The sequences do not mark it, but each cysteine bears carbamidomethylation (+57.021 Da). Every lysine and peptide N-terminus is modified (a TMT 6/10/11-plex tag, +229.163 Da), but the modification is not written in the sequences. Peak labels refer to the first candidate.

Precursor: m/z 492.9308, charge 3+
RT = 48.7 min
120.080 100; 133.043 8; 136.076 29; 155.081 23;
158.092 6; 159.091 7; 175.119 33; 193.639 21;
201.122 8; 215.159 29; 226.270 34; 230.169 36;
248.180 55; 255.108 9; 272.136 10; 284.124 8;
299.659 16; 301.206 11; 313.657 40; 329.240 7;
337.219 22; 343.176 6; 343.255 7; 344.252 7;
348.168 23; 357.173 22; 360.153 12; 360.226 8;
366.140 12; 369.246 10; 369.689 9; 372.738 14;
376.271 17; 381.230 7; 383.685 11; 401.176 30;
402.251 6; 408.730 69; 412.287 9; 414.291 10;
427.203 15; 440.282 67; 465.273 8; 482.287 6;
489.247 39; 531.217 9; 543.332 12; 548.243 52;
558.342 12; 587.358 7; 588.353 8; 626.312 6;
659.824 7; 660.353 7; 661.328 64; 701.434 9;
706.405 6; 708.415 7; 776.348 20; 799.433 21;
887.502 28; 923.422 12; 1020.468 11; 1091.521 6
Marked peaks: {"175.12": "y(1)+ +R", "272.14": "y(2)+ +N[Ammonia-loss]", "401.18": "y(3)+ +E", "548.24": "y(4)+ +F", "661.33": "y(5)+ +L", "776.35": "y(6)+ +D", "923.42": "y(7)+ +F", "1020.47": "y(8)+ +P", "1091.52": "y(9)+ +A", "193.64": "b(1)++ +R", "701.43": "b(4)+ +APF", "408.73": "b(5)++ +D", "465.27": "b(6)++ +L", "158.09": "y(1)-NH3+", "255.11": "y(2)-NH3+", "531.22": "y(4)-NH3+", "440.28": "b(2)-NH3+", "799.43": "b(5)-NH3+", "360.15": "int. PFD", "120.08": "immonium F", "230.17": "tag ion"}
Peptide: RAPFDLFEN[Ammonia-loss]R
Confidence: fair
Could also be: none

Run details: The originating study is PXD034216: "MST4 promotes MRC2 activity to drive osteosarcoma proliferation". The sample was obtained from Homo sapiens. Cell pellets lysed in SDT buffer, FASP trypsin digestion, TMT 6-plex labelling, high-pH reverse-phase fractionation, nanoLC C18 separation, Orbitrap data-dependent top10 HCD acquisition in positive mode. Sample conditions: strain: SaOS-2; material: osteosarcoma cells; tmt mix: MST4 overexpression and empty vector control, three replicates each. The peptides come from proteins digested with trypsin. MS2 spectra: HCD, acquired on Orbitrap Fusion.